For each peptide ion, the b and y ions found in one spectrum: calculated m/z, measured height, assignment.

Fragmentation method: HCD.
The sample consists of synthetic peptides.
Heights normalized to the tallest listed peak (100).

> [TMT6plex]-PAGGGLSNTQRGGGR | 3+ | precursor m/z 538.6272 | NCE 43
175.119	79	y(1)
232.140	16	y(2)
346.183	49	y(4)
398.260	9	b(2)
455.282	13	b(3)
466.736	10	y(9)++
512.303	15	b(4)
569.324	100	b(5)
608.811	24	y(13)++
644.329	30	y(14)++
682.409	33	b(6)
731.391	16	y(7)
769.441	14	b(7)

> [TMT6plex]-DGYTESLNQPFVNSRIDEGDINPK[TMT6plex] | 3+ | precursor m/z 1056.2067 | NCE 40
345.197	34	b(1)
376.276	25	y(1)
402.219	17	b(2)
473.328	100	y(2)
565.282	22	b(3)
587.371	15	y(3)
666.330	17	b(4)
700.456	16	y(4)
736.899	1	y(11)++
793.920	1	y(12)++
795.372	31	b(5)
815.482	2	y(5)
843.455	3	y(13)++
872.504	7	y(6)
882.404	32	b(6)
965.515	6	y(15)++
969.481	3	b(15)++
995.488	14	b(7)
1001.547	9	y(7)
1083.537	9	b(17)++
1086.566	2	y(17)++
1109.531	23	b(8)
1116.573	4	y(8)
1176.569	2	b(19)++
1186.624	3	y(19)++
1229.657	3	y(9)
1234.082	12	b(20)++
1237.590	18	b(9)
1334.643	1	b(10)
1347.646	2	b(22)++
1411.712	2	y(23)++

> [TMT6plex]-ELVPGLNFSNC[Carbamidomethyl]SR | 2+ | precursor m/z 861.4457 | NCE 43
175.119	11	y(1)
262.151	4	y(2)
359.213	100	b(1)
422.182	4	y(3)
472.297	62	b(2)
536.225	2	y(4)
571.365	26	b(3)
623.257	3	y(5)
725.440	7	b(5)
770.325	3	y(6)
838.524	2	b(6)
884.368	2	y(7)
952.567	2	b(7)
1054.474	2	y(9)
1151.526	12	y(10)
1250.595	2	y(11)
1363.679	1	y(12)

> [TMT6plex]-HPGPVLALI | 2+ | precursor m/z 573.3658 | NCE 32
132.102	2	y(1)
245.186	9	y(2)
309.682	3	b(4)++
359.216	49	b(5)++
367.229	26	b(1)
415.758	78	b(6)++
451.276	100	b(7)++
464.282	4	b(2)
507.819	6	b(8)++
521.303	9	b(3)
717.424	5	b(5)
779.503	1	y(8)
830.509	5	b(6)
901.546	11	b(7)
1014.630	1	b(8)

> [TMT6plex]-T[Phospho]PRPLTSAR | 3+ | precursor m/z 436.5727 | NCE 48
175.119	100	y(1)
246.156	10	y(2)
332.673	4	b(3)++
333.188	14	y(3)
400.741	3	y(7)++
411.184	13	b(1)
434.236	40	y(4)
449.267	16	y(8)++
547.320	28	y(5)
644.373	91	y(6)

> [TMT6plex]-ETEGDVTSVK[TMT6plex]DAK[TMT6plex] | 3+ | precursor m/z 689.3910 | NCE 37
359.213	42	b(1)
376.276	44	y(1)
447.313	100	y(2)
460.302	5	y(4)++
509.837	8	y(5)++
553.353	17	y(6)++
562.340	24	y(3)
589.303	21	b(3)
603.877	11	y(7)++
646.325	7	b(4)
653.411	42	y(8)++
739.435	16	y(10)++
752.917	8	b(10)++
761.352	81	b(5)
803.956	6	y(11)++
810.430	32	b(11)++
845.949	4	b(12)++
854.480	14	y(12)++
860.420	10	b(6)
961.468	8	b(7)
1048.500	8	b(8)
1206.746	4	y(7)

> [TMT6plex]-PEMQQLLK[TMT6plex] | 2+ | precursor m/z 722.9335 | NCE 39
327.223	2	b(1)
376.276	100	y(1)
456.266	79	b(2)
489.360	49	y(2)
587.306	37	b(3)
602.444	32	y(3)
715.365	40	b(4)
730.502	26	y(4)
843.423	50	b(5)
858.561	16	y(5)
956.507	34	b(6)
989.602	16	y(6)
1069.591	21	b(7)
1118.644	4	y(7)

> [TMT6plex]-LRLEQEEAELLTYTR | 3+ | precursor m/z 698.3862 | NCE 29
175.119	24	y(1)
250.181	4	b(2)++
371.245	28	b(4)++
435.274	12	b(5)++
439.230	7	y(3)
499.795	38	b(6)++
540.278	35	y(4)
564.317	56	b(7)++
599.835	26	b(8)++
653.362	42	y(5)
664.356	100	b(9)++
720.898	81	b(10)++
766.446	42	y(6)
777.440	61	b(11)++
827.964	34	b(12)++
895.488	26	y(7)
909.496	5	b(13)++
960.020	13	b(14)++
966.525	33	y(8)
1095.568	24	y(9)
1224.611	4	y(10)
1352.669	12	y(11)

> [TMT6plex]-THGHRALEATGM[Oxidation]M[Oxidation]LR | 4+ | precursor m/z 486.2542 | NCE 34
175.119	13	y(1)
218.123	1	y(3)++
234.642	5	b(2)++
263.153	2	b(3)++
273.491	2	b(5)+++
288.203	8	y(2)
291.641	5	y(4)++
297.170	4	b(6)+++
320.151	6	y(5)++
331.218	4	b(1)
331.682	1	b(4)++
334.865	8	b(7)+++
370.675	6	y(6)++
377.879	40	b(8)+++
401.558	34	b(9)+++
409.733	4	b(5)++
435.238	24	y(3)
445.251	9	b(6)++
454.248	17	b(11)+++
468.277	4	b(2)
501.793	13	b(7)++
503.259	1	b(12)+++
525.298	2	b(3)
566.315	100	b(8)++
582.274	9	y(4)
601.833	70	b(9)++
639.295	25	y(5)
652.357	7	b(10)++
680.868	18	b(11)++
740.343	6	y(6)
754.385	2	b(12)++
811.380	2	y(7)

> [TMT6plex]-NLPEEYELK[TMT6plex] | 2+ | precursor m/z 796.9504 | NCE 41
344.213	100	b(1)
376.276	29	y(1)
457.297	37	b(2)
489.360	22	y(2)
554.350	1	b(3)
618.402	11	y(3)
683.393	8	b(4)
781.466	11	y(4)
812.435	12	b(5)
910.508	8	y(5)
975.498	4	b(6)
1039.551	4	y(6)
1104.541	8	b(7)
1136.604	25	y(7)
1217.625	2	b(8)
1249.688	3	y(8)

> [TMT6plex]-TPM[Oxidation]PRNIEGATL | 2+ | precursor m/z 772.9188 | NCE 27
132.102	1	y(1)
233.150	17	y(2)
331.218	100	b(1)
471.755	3	b(6)++
490.251	3	y(5)
528.297	2	b(7)++
575.306	7	b(3)
592.818	45	b(8)++
607.814	8	y(11)++
621.329	5	b(9)++
656.848	21	b(10)++
707.372	44	b(11)++
717.378	11	y(7)
970.532	8	y(9)
1214.620	29	y(11)
1312.688	3	b(10)

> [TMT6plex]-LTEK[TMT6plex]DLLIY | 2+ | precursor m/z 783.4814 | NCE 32
295.165	2	y(2)
343.254	6	b(1)
444.302	2	b(2)
465.805	3	b(4)++
523.318	64	b(5)++
573.345	3	b(3)
579.860	40	b(6)++
636.402	100	b(7)++
692.944	65	b(8)++
993.618	1	y(6)
1045.629	1	b(5)
1158.714	1	b(6)
1223.708	3	y(8)
1271.797	2	b(7)

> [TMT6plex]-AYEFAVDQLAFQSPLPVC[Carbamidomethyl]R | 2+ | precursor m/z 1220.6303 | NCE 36
175.119	19	y(1)
301.207	70	b(1)
335.150	8	y(2)
464.271	43	b(2)
531.271	42	y(4)
593.313	100	b(3)
740.382	59	b(4)
741.408	46	y(6)
811.419	79	b(5)
828.440	27	y(7)
910.487	37	b(6)
956.498	20	y(8)
1025.514	70	b(7)
1103.567	30	y(9)
1153.573	31	b(8)
1174.604	38	y(10)
1266.657	20	b(9)
1287.688	10	y(11)
1337.694	24	b(10)
1415.746	46	y(12)
1530.773	27	y(13)
1629.842	26	y(14)
1700.879	25	y(15)
1847.947	8	y(16)

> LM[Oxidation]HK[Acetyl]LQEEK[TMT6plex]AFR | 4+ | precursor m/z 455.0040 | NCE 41
175.119	100	y(1)
284.649	7	b(4)++
322.187	16	y(2)
341.191	4	b(5)++
375.745	48	y(4)++
393.224	24	y(3)
398.186	20	b(3)
440.266	53	y(5)++
504.787	81	y(6)++
519.630	11	y(10)+++
568.291	32	b(4)
568.817	47	y(7)++
625.359	41	y(8)++
681.375	7	b(5)
710.411	32	y(9)++
852.459	7	y(11)++